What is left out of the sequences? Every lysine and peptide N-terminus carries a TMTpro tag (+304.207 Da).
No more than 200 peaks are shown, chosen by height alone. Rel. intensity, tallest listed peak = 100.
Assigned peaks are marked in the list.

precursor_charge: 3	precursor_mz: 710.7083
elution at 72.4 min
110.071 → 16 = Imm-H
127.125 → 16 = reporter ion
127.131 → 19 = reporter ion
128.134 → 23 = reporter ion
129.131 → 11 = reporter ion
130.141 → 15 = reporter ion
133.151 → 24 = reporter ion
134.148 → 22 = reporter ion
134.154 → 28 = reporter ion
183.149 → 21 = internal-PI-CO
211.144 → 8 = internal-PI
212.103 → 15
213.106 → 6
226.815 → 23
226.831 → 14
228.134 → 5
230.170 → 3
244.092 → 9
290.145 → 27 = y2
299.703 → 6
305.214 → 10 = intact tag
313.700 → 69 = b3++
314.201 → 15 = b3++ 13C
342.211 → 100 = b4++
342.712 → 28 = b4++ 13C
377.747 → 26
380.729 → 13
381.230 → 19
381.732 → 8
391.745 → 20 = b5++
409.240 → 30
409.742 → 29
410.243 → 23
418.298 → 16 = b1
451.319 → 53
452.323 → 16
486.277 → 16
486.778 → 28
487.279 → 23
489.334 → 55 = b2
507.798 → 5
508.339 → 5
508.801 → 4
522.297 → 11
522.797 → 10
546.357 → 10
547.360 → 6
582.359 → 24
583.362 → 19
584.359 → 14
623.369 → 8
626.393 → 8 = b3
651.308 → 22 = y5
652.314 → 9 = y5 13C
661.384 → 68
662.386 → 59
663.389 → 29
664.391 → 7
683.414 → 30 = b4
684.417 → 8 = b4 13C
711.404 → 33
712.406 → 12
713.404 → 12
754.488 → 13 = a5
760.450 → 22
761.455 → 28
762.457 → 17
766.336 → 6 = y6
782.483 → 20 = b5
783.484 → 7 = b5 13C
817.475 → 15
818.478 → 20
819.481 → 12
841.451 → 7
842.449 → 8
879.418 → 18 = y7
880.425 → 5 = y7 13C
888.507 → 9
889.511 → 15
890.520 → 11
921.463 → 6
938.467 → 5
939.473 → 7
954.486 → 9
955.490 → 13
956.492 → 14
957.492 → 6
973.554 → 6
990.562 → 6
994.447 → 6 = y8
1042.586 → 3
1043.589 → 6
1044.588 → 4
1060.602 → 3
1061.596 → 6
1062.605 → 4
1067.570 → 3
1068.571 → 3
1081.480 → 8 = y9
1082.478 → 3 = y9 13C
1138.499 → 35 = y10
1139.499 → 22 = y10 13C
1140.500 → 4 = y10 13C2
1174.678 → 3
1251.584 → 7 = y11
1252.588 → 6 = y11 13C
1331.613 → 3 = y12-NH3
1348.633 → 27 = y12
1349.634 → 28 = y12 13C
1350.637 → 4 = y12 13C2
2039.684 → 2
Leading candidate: IAHGVPIGSDIDFVDDR (confidence 0.99)
PTMs: only the fixed ones; Molecular formula: C88[13C]7H149N23[15N]2O30; Monoisotopic mass: 2129.1078 Da; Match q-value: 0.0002; From protein: Recombination protein RecR (recR, Q6MH30); Residues: 176-192; Residues whose order the peaks leave open: F13-D15, D16-R17
Probably co-isolated: GALDVGATAINEEMK [z=3] - 451.319 is y1; 546.357 is b3; 582.359 is y2; 661.384 is b4; 711.404 is y3; 760.450 is b5; 817.475 is b6; 888.507 is b7; 954.486 is y5; 1067.570 is y6

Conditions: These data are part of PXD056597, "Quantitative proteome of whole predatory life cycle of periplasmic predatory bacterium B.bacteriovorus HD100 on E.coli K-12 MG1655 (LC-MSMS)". The sample is from Bdellovibrio bacteriovorus HD100. The sample: strain: HD100 and K-12 MG1655; material: cell pellet; genotype: wild type; medium: Ca/HEPES buffer. Peptides were produced with trypsin as the protease. What were the spectra measured on? Orbitrap Fusion Lumos.